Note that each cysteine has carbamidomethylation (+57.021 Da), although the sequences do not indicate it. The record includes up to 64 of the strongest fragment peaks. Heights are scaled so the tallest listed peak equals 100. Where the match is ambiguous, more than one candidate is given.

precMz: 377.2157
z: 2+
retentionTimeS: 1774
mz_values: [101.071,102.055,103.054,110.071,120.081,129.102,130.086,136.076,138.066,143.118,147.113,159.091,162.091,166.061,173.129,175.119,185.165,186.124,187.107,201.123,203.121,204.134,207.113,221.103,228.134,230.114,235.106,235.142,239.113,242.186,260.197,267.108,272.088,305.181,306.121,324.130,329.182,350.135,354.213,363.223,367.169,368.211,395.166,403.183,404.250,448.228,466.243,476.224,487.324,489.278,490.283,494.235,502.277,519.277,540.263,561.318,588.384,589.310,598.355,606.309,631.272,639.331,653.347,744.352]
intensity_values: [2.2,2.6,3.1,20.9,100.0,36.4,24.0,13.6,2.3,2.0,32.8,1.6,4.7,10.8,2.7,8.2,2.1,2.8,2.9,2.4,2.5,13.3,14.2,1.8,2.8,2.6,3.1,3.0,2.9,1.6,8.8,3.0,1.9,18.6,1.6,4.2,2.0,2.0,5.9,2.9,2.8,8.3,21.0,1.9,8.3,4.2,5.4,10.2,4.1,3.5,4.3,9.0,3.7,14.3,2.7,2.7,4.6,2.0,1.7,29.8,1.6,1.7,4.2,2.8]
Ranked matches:
1. [Formyl]-HTGAVLK, probability 0.85
2. something unlisted, probability 0.15
Elemental formula: C33H56N10O10 | Calculated mass: 752.4181 Da | Precursor error: -1.6 ppm | Explained intensity: 41% | Protein match: Dolichyl-diphosphooligosaccharide--protein glycosyltransferase subunit 1 (Rpn1, Q91YQ5) | Location: 253-259 | Species: Mus musculus | Residues whose order the peaks leave open: none
Explained peaks: y1+ 147.113 | y2+ 260.197 | y5+ 487.324 | b1+ 166.061 | b2+ 267.108 | b3+ 324.130 | b4+ 395.166 | b5+ 494.235 | y1-H2O+ 129.102 | y1-NH3+ 130.086 | y2-H2O+ 242.186 | b3-H2O+ 306.121 | b5-H2O+ 476.224 | b6-H2O+ 589.310 | a1+ 138.066 | a2+ 239.113 | a4+ 367.169 | a5+ 466.243 | p-H2O++ 368.211 | internal-GAV 228.134 | internal-TGA 230.114 | internal-TGAV 329.182 | immonium H 110.071

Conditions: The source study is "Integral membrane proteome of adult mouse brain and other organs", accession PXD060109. Sampled organism(s): Mus musculus. Experimental condition: genotype: wild type; material: lung; extract: integral membrane fraction (carbonate-extracted); time: adult. The sample was digested using trypsin.